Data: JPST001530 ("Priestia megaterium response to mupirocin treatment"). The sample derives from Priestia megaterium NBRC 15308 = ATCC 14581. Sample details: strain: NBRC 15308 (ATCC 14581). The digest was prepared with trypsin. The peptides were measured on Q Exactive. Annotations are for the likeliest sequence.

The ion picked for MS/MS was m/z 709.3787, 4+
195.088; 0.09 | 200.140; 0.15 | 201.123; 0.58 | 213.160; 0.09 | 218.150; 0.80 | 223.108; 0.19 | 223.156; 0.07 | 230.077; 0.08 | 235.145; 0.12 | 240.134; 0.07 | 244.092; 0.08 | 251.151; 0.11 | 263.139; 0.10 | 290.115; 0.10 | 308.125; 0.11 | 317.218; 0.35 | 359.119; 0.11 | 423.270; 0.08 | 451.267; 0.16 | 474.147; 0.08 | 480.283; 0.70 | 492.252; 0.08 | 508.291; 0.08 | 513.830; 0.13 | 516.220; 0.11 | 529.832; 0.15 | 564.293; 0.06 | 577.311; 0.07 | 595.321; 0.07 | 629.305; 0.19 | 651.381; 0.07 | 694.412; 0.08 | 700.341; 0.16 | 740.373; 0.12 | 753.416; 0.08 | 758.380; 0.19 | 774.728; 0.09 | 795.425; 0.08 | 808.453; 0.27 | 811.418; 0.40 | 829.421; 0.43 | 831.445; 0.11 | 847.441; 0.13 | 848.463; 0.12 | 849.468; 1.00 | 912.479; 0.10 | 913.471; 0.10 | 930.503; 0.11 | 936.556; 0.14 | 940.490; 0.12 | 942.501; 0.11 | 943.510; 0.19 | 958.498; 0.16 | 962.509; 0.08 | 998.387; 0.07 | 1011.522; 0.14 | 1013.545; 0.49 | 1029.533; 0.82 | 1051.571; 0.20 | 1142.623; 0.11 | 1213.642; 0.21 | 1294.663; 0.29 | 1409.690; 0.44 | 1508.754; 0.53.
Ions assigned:
y2 218.150
y3 317.218
y4 480.283
y6 694.412
y7 808.453
y8 936.556
y9 1051.571
y11 1294.663
y12 1409.690
y13 1508.754
y14++ 811.418
b2 201.123
b6 651.381
b8 795.425
b9 958.498
b10 1029.533
b11 1142.623
b12 1213.642
y2-H2O 200.140
b9-H2O 940.490
b10-H2O 1011.522
a9 930.503
internal HG 195.088
internal LV 213.160
internal LH-CO 223.156
internal DN 230.077
internal YV-CO 235.145
internal NE 244.092
internal LH 251.151
internal YV 263.139
internal GSY-H2O 290.115
internal GSY 308.125
internal DNE 359.119
internal SLLH 451.267
internal DNED 474.147
Sequence: TVSLLHGSYALALVDNEDKNTIYVAK
Conf.: 99%
Modified residues: none
Elemental formula: C127H204N32O41
Calculated mass: 2833.4862 Da
From protein: Glutamine--fructose-6-phosphate aminotransferase [isomerizing] (glmS, A0A0B6ABH9)
Location: 148-173
Precursor neutral mass: 2833.486 Da
Residues the ladder does not order: T1-V2, S3-H6, G7-S8, N16-E17, T21-I22, A25-K26